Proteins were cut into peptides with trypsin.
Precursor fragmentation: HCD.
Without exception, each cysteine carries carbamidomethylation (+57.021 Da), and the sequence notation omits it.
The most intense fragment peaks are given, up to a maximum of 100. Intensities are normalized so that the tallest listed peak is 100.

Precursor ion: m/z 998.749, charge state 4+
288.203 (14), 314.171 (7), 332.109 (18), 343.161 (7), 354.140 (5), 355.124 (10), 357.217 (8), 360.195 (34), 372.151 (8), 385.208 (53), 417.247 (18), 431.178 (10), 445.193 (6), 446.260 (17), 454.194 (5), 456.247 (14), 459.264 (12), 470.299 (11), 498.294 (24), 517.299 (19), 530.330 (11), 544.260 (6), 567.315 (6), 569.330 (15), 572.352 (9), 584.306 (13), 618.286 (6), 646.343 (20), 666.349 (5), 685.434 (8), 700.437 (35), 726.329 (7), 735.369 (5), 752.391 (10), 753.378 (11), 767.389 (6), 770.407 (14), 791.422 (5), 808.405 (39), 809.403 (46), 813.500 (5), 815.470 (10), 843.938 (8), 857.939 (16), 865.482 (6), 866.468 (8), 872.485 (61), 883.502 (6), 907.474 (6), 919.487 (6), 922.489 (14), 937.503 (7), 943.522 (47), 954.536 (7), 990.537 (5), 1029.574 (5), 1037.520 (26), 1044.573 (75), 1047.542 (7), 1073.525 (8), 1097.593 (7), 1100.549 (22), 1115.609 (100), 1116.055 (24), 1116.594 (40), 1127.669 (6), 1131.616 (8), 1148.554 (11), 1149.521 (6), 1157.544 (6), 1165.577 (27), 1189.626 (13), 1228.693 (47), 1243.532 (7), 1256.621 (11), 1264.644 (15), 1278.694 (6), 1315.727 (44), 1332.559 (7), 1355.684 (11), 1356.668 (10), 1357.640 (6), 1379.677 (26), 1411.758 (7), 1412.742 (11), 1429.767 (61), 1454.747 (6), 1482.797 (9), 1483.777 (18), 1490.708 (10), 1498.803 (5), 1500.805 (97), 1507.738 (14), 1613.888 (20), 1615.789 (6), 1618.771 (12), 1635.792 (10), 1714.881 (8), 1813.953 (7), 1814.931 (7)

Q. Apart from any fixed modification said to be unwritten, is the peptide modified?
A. Yes. What should be reported: oxidation on M1.

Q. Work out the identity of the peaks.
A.
- 446.260: y4
- 517.299: y5 +A
- 646.343: y6 +E
- 809.403: y7 +Y
- 922.489: y8 +L
- 1037.520: y9 +D
- 1165.577: y10 +Q
- 1264.644: y11 +V
- 1379.677: y12 +D
- 1507.738: y13 +Q
- 1635.792: y14 +Q
- 360.195: b3 +M[+15.9949]LV
- 459.264: b4 +V
- 572.352: b5 +L
- 685.434: b6 +L
- 813.500: b7 +Q
- 1127.669: b10 +GTR
- 1615.789: b14
- 808.405: b14++
- 1714.881: b15 +V
- 857.939: b15++
- 1813.953: b16 +V
- 907.474: b16++
- 1148.554: y10-NH3
- 1490.708: y13-NH3
- 1618.771: y14-NH3
- 954.536: b9-NH3
- 1355.684: b24-H2O++
- 314.171: internal DVV
- 332.109: internal SED
- 343.161: internal QDV
- 372.151: internal QQD
- 431.178: internal VSED
- 445.193: internal SEDL
- 456.247: internal DLVQ

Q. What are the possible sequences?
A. M[+15.9949]LVVLLQGTREEDDVVSEDLVQQDVQDLYEAGELK [near certain, 99%]
Probable second peptide in the scan: AAELIANSLATAGDGLIELR/2 at m/z 999.55, with y2 288.203, b4 385.208, y3 417.247, b5 498.294, y4 530.330, b6 569.330, y6 700.437, b8 770.407, y7 815.470, y8 872.485, y9 943.522, y10 1044.573, y11 1115.609, y12 1228.693, y13 1315.727, y14 1429.767, y15 1500.805, y16 1613.888